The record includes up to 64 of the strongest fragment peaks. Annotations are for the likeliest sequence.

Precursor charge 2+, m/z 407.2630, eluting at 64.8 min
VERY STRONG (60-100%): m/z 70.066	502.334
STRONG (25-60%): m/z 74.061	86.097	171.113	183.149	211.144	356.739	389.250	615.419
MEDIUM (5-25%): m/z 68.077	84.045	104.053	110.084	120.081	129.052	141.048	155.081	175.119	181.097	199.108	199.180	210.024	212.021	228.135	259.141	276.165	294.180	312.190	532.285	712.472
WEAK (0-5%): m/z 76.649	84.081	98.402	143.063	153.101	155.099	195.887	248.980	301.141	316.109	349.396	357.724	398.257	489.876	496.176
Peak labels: y1 at 175.12, y2 at 276.17, y3 at 389.25, y4 at 502.33, y5 at 615.42, y6 at 712.47, y6++ at 356.74, b2 at 199.11, b3 at 312.19, y2-NH3 at 259.14, b2-H2O at 181.10, b3-H2O at 294.18, a1 at 74.06, a2 at 171.11, precursor-H2O++ at 398.26, PL-CO internal at 183.15, PL internal at 211.14, Imm-P at 70.07, Imm-L/I at 86.10
Proposed sequence: TPLIITR 0.99
Elemental formula: C37H68N10O10
Theoretical neutral mass: 812.5120 Da
Precursor error: -0.7 ppm
Explained intensity: 79%
Bonds covered: 6 of 6
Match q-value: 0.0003
Measured neutral mass: 812.511 Da
Order not shown by the fragments: none

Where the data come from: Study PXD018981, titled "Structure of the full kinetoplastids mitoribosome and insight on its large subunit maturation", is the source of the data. The study covers Leishmania tarentolae and Trypanosoma cruzi cruzi. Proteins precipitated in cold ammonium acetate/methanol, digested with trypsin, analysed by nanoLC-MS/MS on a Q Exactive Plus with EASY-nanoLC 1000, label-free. enzyme=trypsin.